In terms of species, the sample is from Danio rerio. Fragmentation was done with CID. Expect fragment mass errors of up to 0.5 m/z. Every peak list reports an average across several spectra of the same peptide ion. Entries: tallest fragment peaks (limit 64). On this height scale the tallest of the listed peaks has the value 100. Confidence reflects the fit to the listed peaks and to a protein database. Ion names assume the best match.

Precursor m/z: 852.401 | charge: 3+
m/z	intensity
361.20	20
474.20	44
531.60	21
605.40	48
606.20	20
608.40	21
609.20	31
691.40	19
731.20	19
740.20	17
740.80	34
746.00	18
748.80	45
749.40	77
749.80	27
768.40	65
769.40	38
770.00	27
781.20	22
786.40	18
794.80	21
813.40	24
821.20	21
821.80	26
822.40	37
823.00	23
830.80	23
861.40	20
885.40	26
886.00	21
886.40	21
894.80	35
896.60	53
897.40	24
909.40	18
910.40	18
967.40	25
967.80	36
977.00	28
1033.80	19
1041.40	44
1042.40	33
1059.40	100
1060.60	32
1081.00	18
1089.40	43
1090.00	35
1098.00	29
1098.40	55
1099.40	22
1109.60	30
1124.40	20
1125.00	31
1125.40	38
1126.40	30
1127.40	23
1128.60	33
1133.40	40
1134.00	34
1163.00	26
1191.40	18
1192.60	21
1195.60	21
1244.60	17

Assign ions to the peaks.
361.20 y3; 474.20 y4; 605.40 y5; 768.40 y6; 896.60 y7; 1059.40 y8; 1244.60 y10; 1163.00 y20²⁺; 909.40 b8; 1109.60 b10; 748.80 b14²⁺; 830.80 b15²⁺; 894.80 b16²⁺; 1041.40 b18²⁺; 1098.40 b19²⁺; 1133.40 b20²⁺; 1191.40 b21²⁺; 885.40 b16-H2O²⁺; 769.40 y6 13C; 897.40 y7 13C; 1060.60 y8 13C

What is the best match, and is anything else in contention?
1. TEAPPHIYSISDNAYQYMLADR [99%]